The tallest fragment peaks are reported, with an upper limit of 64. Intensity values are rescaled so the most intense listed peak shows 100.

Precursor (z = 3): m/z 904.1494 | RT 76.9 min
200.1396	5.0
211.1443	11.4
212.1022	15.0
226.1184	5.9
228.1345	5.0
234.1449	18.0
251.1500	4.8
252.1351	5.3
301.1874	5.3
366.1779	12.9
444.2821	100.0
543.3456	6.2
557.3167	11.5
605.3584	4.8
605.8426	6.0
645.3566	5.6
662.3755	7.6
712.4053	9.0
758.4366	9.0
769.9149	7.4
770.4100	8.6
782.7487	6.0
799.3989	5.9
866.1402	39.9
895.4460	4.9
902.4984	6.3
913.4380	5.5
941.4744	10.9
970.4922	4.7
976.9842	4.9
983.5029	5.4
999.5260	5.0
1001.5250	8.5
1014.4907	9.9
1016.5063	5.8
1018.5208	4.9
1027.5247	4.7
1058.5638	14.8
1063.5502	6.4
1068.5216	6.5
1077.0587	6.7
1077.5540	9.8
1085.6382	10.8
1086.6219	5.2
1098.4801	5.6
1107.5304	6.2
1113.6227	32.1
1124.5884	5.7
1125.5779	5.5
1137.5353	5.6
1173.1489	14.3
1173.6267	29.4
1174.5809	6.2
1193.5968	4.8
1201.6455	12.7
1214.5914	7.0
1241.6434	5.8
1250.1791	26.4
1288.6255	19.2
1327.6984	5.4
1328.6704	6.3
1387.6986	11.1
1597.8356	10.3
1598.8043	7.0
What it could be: {"GGPPGPPINRGLPLVDDGGWNTVPISK": 0.99}
Chemical formula: C122H192N34O36
Bond coverage: 15 of 26
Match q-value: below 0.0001
Source protein: Eukaryotic translation initiation factor 4 gamma 1 (Eif4g1, Q6NZJ6)
Residues: 1037-1063
Organism: Mus musculus
Observed mass: 2709.426 Da
Residues whose order the peaks leave open: P7-L12, G19-W20, N21-T22, P24-I25, S26-K27
Fragment matches: IN-CO internal 200.1396, PI internal 211.1443, b3 212.1022, IN internal 228.1345, y2 234.1449, GPP internal 252.1351, b5 366.1779, y4 444.2821, y5 543.3456, b12^2+ 557.3167, b13^2+ 605.8426, b14^2+ 662.3755, y7 758.4366, y15^2+ 799.3989, y25^3+ 866.1402, b20^2+ 976.9842, b11-NH3 983.5029, y9 1001.5250, y10 1058.5638, b12 1113.6227, y21^2+ 1124.5884, b23-NH3^2+ 1125.5779, y22^2+ 1173.1489, y23^2+ 1201.6455, y24-NH3^2+ 1241.6434, y24^2+ 1250.1791, y12 1288.6255, y13 1387.6986, y15 1597.8356

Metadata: Sampled organism(s): Mus musculus. Sample conditions: strain: NRAS-mutated mouse melanoma cells; material: cultured melanoma cells; medium: HAM F-12 with 10% fetal bovine serum; extract: anti-ARAF immunoprecipitation, on-bead tryptic digest. Protein digestion was performed with trypsin. Spectra were recorded on Q Exactive HF-X using HCD fragmentation.